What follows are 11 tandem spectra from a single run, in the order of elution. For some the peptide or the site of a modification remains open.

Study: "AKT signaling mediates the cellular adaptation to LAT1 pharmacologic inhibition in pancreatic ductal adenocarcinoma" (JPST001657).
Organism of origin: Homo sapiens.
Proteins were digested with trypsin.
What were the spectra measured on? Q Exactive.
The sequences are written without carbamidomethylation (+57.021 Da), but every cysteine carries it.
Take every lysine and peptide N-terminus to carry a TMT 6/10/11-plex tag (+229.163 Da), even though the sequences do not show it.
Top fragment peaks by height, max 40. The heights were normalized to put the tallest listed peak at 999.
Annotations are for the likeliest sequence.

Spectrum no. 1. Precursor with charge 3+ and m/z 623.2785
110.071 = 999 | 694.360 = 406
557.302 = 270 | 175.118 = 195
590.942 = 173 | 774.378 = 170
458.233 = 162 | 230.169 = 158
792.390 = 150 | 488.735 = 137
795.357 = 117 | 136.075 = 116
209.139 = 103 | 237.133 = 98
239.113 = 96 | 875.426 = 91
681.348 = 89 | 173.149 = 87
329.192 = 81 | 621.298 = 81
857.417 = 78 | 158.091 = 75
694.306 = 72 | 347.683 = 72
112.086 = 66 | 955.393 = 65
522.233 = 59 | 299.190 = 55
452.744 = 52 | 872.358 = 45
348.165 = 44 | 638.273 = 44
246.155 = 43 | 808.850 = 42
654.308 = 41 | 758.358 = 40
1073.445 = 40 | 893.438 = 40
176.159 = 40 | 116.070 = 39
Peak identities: 175.12 is y1 +R, 246.16 is y2 +A, 522.23 is y4 +EM(ox), 621.30 is y5 +V, 758.36 is y6 +H, 872.36 is b6, 158.09 is y1-NH3, 329.19 is y3-CH4SO, 458.23 is y4-CH4SO, 557.30 is y5-CH4SO, 694.36 is y6-CH4SO, 638.27 is b4-H2O, 774.38 is b6-H3PO4, 875.43 is b7-H3PO4, 955.39 is b7-H2O, 110.07 is H immonium, 112.09 is R-NH3 immonium, 230.17 is intact tag
Rank 1: S(ph)TSATDTHHVEM(ox)AR
Posterior probability: 80%
Alternatives: ST(ph)SATDTHHVEM(ox)AR (10%)
Protein's organism: Homo sapiens; Neutral mass: 1866.814 Da

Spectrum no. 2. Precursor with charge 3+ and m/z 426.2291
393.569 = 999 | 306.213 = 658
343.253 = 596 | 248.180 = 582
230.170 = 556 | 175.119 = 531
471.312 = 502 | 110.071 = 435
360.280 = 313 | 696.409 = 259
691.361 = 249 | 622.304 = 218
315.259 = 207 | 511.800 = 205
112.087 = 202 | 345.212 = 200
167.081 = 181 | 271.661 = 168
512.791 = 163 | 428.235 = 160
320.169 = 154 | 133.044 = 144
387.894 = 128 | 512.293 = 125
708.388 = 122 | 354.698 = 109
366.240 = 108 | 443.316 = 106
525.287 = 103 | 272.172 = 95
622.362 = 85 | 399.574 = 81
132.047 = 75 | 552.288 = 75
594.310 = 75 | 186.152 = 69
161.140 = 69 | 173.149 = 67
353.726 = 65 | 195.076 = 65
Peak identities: 175.12 is y1 +R, 271.66 is y4++ +PNR, 343.25 is b1 +L, 471.31 is b2 +Q, 428.24 is y3-NH3, 525.29 is y4-NH3, 708.39 is y6-H3PO4, 354.70 is y6-H3PO4++, 315.26 is a1, 443.32 is a2, 393.57 is p-H3PO4+++, 112.09 is R-NH3 immonium, 230.17 is intact tag
Rank 1: LQPS(ph)PNRR
Posterior probability: 99%
Alternatives: none close
Error: +0.2 ppm; Bond coverage: 4 of 7; Protein's organism: Homo sapiens; Neutral mass: 1275.665 Da

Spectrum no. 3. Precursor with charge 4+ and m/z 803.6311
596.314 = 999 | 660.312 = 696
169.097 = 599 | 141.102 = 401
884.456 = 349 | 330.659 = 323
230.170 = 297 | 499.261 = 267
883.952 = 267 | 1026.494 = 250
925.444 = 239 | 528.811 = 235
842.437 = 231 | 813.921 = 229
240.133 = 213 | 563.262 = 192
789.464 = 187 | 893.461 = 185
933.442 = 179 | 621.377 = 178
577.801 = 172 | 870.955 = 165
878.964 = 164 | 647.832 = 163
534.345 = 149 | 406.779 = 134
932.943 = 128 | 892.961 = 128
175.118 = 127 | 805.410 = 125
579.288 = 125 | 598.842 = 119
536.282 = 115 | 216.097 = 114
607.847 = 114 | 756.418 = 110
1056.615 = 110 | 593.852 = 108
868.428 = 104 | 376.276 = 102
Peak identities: 175.12 is y1 +R, 563.26 is y5, 660.31 is y6 +P, 330.66 is y6++, 577.80 is b5++, 499.26 is y5-CH4SO, 596.31 is y6-CH4SO, 868.43 is y9-CH4SO, 925.44 is y10-CH4SO, 1026.49 is y11-CH4SO, 406.78 is b3-H3PO4++, 1056.62 is b5-H3PO4, 528.81 is b5-H3PO4++, 607.85 is b7-H3PO4++, 647.83 is b7-H2O++, 756.42 is b10-H3PO4++, 813.92 is b11-H3PO4++, 842.44 is b12-H3PO4++, 892.96 is b13-H3PO4++, 932.94 is b13-H2O++, 933.44 is b13-NH3++, 216.10 is int(TGG), 240.13 is int(PAA), 230.17 is intact tag, 893.46 is b13-H3PO4++ isotope
Rank 1: RKS(ph)EDGTPAEDGTPAATGGSQPPSM(ox)GR
Posterior probability: 90%
Alternatives: none close
Error: -2.0 ppm; Bond coverage: 4 of 26; Protein's organism: Homo sapiens; Neutral mass: 3210.495 Da

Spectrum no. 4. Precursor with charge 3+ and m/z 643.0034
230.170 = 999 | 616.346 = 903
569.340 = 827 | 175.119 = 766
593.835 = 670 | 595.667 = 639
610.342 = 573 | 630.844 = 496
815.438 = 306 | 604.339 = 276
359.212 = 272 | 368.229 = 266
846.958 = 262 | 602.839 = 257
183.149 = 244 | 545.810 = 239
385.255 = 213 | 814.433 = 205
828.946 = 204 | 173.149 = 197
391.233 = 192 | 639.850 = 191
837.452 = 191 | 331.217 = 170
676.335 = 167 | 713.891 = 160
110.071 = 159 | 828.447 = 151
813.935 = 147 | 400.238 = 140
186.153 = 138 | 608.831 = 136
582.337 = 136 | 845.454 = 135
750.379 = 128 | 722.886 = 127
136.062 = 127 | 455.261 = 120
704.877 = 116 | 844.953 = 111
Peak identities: 175.12 is y1 +R, 385.26 is y3 +PI, 569.34 is y5 +PS, 359.21 is b1 +E, 676.34 is b4 +TSE, 545.81 is b6++ +GK, 368.23 is y3-NH3, 455.26 is y4-NH3, 630.84 is b8-H3PO4++, 722.89 is b10-H3PO4++, 331.22 is a1, 610.34 is p-H3PO4+++, 230.17 is intact tag
Rank 1: ETSEGKTS(ph)PSPIR
Posterior probability: 85%
Alternatives: ETSEGKT(ph)SPSPIR (10%)
Error: +1.0 ppm; Bond coverage: 6 of 12; Protein's organism: Homo sapiens; Neutral mass: 1925.988 Da

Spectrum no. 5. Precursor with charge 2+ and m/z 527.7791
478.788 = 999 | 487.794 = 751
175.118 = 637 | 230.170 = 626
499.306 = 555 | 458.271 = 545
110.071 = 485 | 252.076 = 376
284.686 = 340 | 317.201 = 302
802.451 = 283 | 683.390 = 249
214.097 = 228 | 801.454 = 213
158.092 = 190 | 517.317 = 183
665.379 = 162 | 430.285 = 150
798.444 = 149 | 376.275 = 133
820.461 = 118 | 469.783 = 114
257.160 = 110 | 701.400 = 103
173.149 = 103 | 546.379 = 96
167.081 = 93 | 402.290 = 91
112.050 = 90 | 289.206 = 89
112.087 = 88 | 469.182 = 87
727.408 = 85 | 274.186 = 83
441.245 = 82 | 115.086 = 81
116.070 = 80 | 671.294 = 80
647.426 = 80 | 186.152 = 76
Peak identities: 175.12 is y1 +R, 274.19 is y2 +V, 458.27 is y4 +PS, 317.20 is b1 +S, 430.29 is b2 +L, 158.09 is y1-NH3, 257.16 is y2-NH3, 441.25 is y4-NH3, 499.31 is b3-H3PO4, 683.39 is b5-H3PO4, 289.21 is a1, 402.29 is a2, 478.79 is p-H3PO4++, 112.09 is R-NH3 immonium, 230.17 is intact tag
Rank 1: SLS(ph)PSVR
Posterior probability: 99%
Alternatives: none close
Error: +1.3 ppm; Bond coverage: 5 of 6; Protein's organism: Homo sapiens; Neutral mass: 1053.544 Da

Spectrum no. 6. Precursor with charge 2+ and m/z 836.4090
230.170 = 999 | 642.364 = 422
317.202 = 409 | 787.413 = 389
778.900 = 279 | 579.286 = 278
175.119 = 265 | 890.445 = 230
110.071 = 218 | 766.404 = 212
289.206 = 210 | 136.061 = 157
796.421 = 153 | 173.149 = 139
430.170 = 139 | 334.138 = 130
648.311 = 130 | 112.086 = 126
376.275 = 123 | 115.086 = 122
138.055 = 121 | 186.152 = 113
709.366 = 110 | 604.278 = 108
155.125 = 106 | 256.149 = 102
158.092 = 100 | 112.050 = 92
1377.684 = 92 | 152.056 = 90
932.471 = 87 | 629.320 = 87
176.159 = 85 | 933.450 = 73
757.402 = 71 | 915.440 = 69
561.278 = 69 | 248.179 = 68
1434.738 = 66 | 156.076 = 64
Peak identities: 175.12 is y1 +R, 579.29 is y5, 317.20 is b1 +S, 642.36 is b4 +PLD, 158.09 is y1-NH3, 561.28 is y5-H2O, 648.31 is y6-H3PO4, 932.47 is y8-H3PO4, 629.32 is y11-H3PO4++, 289.21 is a1, 787.41 is p-H3PO4++, 112.09 is R-NH3 immonium, 230.17 is intact tag
Rank 1: SPLDQRS(ph)PYGSR
Posterior probability: 80%
Alternatives: SPLDQRSPYGS(ph)R (5%)
Protein's organism: Homo sapiens; Neutral mass: 1670.803 Da

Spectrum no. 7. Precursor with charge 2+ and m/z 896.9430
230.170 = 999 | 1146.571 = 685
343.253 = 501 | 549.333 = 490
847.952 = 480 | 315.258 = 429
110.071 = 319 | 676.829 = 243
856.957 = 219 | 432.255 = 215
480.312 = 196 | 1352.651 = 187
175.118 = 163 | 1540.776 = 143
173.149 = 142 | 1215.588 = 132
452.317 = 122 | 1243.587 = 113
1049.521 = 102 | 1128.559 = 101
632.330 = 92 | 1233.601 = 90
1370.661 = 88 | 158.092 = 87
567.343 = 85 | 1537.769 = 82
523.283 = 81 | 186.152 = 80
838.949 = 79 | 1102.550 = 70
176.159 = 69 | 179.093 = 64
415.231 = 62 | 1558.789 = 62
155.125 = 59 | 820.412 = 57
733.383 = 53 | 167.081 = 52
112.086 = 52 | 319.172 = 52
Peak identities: 175.12 is y1 +R, 319.17 is y3 +GS, 432.26 is y4 +L, 632.33 is y6 +AE, 733.38 is y7 +T, 820.41 is y8 +S, 1049.52 is y11 +GAT, 1146.57 is y12 +P, 343.25 is b1 +L, 480.31 is b2 +H, 158.09 is y1-NH3, 415.23 is y4-NH3, 1128.56 is y12-H2O, 1215.59 is y13-H3PO4, 1352.65 is y14-H3PO4, 676.83 is y14-H3PO4++, 549.33 is b3-H3PO4, 315.26 is a1, 452.32 is a2, 847.95 is p-H3PO4++, 110.07 is H immonium, 112.09 is R-NH3 immonium, 230.17 is intact tag
Rank 1: LHS(ph)PGATSTAELGSR
Posterior probability: 99%
Alternatives: none close
Error: -0.3 ppm; Bond coverage: 10 of 14; Protein's organism: Homo sapiens; Neutral mass: 1791.871 Da

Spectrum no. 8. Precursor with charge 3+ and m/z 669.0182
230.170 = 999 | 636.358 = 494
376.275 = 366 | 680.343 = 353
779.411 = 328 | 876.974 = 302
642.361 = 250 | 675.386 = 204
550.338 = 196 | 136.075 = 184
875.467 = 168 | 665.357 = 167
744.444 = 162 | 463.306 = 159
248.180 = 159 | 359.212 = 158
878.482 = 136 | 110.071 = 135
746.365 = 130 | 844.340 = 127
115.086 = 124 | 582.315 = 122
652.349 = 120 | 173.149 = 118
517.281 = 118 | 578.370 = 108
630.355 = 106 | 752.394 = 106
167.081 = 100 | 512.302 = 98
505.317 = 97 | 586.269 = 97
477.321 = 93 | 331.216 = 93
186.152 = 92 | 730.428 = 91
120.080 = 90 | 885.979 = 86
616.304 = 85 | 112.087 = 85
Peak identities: 376.28 is y1 +K, 477.32 is y2 +T, 578.37 is y3 +T, 359.21 is b1 +E, 517.28 is b3 +TG, 680.34 is b4 +Y, 779.41 is b5 +V, 878.48 is b6 +V, 582.32 is b8++ +ER, 744.44 is y5-H3PO4, 665.36 is b10-H3PO4++, 331.22 is a1, 652.35 is a4, 636.36 is p-H3PO4+++, 112.09 is R-NH3 immonium, 136.08 is Y immonium, 230.17 is intact tag
Rank 1: ETGYVVERPS(ph)TTK
Posterior probability: 98%
Alternatives: none close
Error: -0.3 ppm; Bond coverage: 9 of 12; Protein's organism: Homo sapiens; Neutral mass: 2004.033 Da

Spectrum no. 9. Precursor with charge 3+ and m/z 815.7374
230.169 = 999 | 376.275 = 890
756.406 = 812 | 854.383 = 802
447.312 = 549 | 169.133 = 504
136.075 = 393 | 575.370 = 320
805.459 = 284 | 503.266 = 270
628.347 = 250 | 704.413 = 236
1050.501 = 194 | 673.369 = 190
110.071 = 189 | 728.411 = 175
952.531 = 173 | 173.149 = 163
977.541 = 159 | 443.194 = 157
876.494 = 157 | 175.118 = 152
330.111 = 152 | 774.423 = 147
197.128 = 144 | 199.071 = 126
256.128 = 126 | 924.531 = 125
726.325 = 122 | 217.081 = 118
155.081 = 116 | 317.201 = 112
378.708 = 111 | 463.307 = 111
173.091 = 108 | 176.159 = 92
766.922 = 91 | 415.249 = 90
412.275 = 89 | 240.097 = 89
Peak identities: 376.28 is y1 +K, 447.31 is y2 +A, 575.37 is y3 +Q, 704.41 is y4 +E, 805.46 is y5 +T, 876.49 is y6 +A, 977.54 is y7 +T, 317.20 is b1 +S, 726.33 is b4 +LS(ph)E, 854.38 is b5 +Q, 1050.50 is b7 +PV, 412.28 is b2-H2O, 628.35 is b4-H3PO4, 756.41 is b5-H3PO4, 952.53 is b7-H3PO4, 155.08 is int(TA-H2O), 169.13 is int(PV-CO), 173.09 is int(TA), 197.13 is int(PV), 199.07 is int(DT-H2O), 217.08 is int(DT), 443.19 is int(PVMD), 230.17 is intact tag
Rank 1: SLS(ph)EQPVMDTATATEQAK
Posterior probability: 95%
Alternatives: none close
Error: -0.3 ppm; Bond coverage: 11 of 17; Protein's organism: Homo sapiens; Neutral mass: 2444.190 Da

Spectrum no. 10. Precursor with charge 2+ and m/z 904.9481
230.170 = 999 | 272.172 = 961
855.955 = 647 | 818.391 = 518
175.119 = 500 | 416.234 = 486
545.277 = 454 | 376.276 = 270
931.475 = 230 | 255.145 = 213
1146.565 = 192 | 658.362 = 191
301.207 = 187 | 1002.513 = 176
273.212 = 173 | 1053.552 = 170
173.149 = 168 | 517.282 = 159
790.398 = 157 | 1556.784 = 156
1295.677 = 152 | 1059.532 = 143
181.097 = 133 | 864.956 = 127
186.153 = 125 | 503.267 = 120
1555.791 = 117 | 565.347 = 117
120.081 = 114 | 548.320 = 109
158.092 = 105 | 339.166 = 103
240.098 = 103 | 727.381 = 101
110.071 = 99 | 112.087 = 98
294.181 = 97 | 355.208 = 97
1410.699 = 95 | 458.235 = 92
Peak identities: 175.12 is y1 +R, 272.17 is y2 +P, 301.21 is b1 +A, 416.23 is b2 +D, 545.28 is b3 +E, 658.36 is b4 +I, 818.39 is b5 +C, 931.48 is b6 +I, 1002.51 is b7 +A, 1059.53 is b8 +G, 1146.57 is b9 +S, 158.09 is y1-NH3, 255.15 is y2-NH3, 355.21 is y3-H3PO4, 565.35 is y5-H3PO4, 1053.55 is y10-H3PO4, 1295.68 is y12-H3PO4, 1410.70 is y13-H3PO4, 273.21 is a1, 517.28 is a3, 790.40 is a5, 855.96 is p-H3PO4++, 112.09 is R-NH3 immonium, 230.17 is intact tag
Rank 1: ADEICIAGSPLT(ph)PR
Posterior probability: 99%
Alternatives: none close
Error: +4.1 ppm; Bond coverage: 11 of 13; Protein's organism: Homo sapiens; Neutral mass: 1807.882 Da

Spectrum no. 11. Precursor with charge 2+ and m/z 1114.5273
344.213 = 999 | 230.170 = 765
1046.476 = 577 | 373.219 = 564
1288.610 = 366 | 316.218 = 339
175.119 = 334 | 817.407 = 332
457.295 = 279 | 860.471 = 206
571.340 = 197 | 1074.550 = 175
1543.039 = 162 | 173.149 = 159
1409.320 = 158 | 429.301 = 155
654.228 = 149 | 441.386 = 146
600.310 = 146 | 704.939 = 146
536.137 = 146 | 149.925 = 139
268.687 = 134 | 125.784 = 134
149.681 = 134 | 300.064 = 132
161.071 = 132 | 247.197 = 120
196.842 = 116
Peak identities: 175.12 is y1 +R, 373.22 is y3 +PT, 344.21 is b1 +N, 457.30 is b2 +I, 571.34 is b3 +N, 817.41 is b5 +MD, 1046.48 is b7 +ND, 1288.61 is b9 +LE, 600.31 is y11-H3PO4++, 316.22 is a1, 429.30 is a2, 230.17 is intact tag
Rank 1: NINMDNDLEVLTSS(ph)PTR
Posterior probability: 80%
Alternatives: NINMDNDLEVLTS(ph)SPTR (10%); NINMDNDLEVLT(ph)SSPTR (10%)
Protein's organism: Homo sapiens; Neutral mass: 2227.040 Da